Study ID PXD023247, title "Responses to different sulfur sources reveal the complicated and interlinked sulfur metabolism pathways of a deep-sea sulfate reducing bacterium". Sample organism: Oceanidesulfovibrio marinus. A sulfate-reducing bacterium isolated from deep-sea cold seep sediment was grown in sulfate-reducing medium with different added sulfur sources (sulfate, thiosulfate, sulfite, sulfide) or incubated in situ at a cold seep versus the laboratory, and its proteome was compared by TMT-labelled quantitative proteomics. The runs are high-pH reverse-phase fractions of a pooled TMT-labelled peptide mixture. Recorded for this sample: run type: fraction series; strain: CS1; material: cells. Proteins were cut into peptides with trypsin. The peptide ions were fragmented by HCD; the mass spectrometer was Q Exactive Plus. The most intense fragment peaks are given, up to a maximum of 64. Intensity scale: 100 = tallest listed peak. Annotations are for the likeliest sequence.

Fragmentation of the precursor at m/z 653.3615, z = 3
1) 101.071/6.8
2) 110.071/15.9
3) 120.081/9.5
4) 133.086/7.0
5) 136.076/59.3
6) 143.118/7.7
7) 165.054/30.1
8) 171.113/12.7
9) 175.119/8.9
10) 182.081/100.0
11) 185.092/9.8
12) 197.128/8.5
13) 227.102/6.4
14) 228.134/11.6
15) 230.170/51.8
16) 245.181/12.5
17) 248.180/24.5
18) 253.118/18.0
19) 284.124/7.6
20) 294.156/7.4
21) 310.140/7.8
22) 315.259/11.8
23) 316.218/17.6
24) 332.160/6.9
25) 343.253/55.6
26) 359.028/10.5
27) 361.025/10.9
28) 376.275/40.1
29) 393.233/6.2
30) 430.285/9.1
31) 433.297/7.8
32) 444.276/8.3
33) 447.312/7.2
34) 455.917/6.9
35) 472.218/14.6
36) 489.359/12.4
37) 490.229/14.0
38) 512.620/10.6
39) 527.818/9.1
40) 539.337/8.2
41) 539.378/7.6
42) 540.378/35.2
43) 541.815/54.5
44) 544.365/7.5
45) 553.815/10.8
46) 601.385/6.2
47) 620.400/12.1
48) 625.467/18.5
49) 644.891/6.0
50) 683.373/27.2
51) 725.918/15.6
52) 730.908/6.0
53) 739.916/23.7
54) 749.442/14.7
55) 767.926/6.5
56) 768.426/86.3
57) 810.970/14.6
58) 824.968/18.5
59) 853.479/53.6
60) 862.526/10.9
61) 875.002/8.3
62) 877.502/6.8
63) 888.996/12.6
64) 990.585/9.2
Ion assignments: Imm-Y 136.076 | internal-GL-CO 143.118 | internal-GL 171.113 | y_1 182.081 | internal-PE 227.102 | internal-GLG 228.134 | cleaved tag 230.170 | y_2 253.118 | internal-PEG 284.124 | y_3 310.140 | b_1 393.233 | b_6++ 541.815 | b_9++ 683.373 | b_10-H2O++ 730.908 | b_10++ 739.916 | b_11++ 768.426 | b_12++ 824.968 | b_13++ 853.479 | b_14++ 888.996
Top hit: [+229.1629]-YSTSGK[+229.1629]PEGLGLGAY
How sure: very high, 99%
Mods: a TMT 6/10/11-plex tag on the N-terminus and a TMT 6/10/11-plex tag on K6
Formula: C83[13C]8H142N18[15N]2O27
Error: +3.3 ppm
Matched intensity: 49%
Neutral mass: 1957.063 Da
Specificity: one end was not made by the enzyme
Order taken from the database: S2-K6, P7-G9